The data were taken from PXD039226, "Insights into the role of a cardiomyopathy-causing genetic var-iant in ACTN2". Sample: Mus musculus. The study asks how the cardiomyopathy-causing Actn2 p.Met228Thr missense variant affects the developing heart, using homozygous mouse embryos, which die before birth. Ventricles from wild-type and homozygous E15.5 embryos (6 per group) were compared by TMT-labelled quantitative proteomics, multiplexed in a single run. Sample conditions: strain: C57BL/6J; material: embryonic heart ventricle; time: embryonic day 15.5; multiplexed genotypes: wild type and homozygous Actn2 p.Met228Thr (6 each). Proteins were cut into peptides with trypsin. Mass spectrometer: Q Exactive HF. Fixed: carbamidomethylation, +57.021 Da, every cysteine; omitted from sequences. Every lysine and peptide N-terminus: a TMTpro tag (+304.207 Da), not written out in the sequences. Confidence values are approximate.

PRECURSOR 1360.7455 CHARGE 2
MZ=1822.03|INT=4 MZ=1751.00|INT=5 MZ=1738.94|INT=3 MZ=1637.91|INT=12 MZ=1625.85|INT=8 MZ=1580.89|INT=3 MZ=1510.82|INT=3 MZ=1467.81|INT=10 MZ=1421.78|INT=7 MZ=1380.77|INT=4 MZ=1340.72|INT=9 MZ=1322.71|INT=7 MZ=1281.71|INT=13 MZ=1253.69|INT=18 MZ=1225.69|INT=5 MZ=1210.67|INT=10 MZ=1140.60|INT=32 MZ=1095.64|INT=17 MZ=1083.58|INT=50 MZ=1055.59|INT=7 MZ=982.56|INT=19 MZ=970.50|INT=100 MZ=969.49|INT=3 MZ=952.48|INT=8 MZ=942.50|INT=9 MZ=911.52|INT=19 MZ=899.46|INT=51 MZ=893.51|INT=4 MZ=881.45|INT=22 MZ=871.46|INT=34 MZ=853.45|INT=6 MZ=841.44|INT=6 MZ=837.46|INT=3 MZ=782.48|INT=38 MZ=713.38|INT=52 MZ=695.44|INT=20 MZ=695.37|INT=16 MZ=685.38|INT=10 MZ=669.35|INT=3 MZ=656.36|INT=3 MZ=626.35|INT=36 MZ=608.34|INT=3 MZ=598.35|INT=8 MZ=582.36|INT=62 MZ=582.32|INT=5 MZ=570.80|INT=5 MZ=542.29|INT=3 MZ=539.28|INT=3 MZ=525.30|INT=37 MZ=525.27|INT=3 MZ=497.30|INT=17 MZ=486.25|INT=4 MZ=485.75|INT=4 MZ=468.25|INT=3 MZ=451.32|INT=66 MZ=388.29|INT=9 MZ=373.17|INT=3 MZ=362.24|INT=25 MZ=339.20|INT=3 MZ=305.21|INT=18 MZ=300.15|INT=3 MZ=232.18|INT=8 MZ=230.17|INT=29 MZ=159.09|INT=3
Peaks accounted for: 451.32 = y1, 582.36 = y2, 695.44 = y3, 782.48 = y4, 911.52 = y5, 982.56 = y6, 1095.64 = y7, 1210.67 = y8, 1281.71 = y9, 1380.77 = y10, 1467.81 = y11, 1580.89 = y12, 1637.91 = y13, 1751.00 = y14, 1822.03 = y15, 362.24 = b1, 525.30 = b2, 626.35 = b3, 713.38 = b4, 899.46 = b5, 970.50 = b6, 1083.58 = b7, 1140.60 = b8, 1253.69 = b9, 1340.72 = b10, 1510.82 = b12, 1625.85 = b13, 1738.94 = b14, 893.51 = y5-H2O, 608.34 = b3-H2O, 695.37 = b4-H2O, 881.45 = b5-H2O, 952.48 = b6-H2O, 1322.71 = b10-H2O, 1421.78 = b11-H2O, 497.30 = a2, 598.35 = a3, 685.38 = a4, 871.46 = a5, 942.50 = a6, 1055.59 = a7, 1225.69 = a9, 300.15 = int ADL, 373.17 = int SVAD, 159.09 = W immonium, 305.21 = cleaved tag
Suggested sequence: GYTSWAIGLSVADLAESIMK (confidence 0.99)
Mods: only the fixed ones
Formula: C111[13C]14H200N24[15N]4O36S
Calculated mass: 2719.4752 Da
Error: +0.5 ppm
Intensity explained: 90%
Cleavages seen: 19 of 19
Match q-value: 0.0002
Protein: L-lactate dehydrogenase A chain (Ldha, P06151)
Position in protein: 246-265
Protein's organism: Mus musculus
Measured neutral mass: 2719.476 Da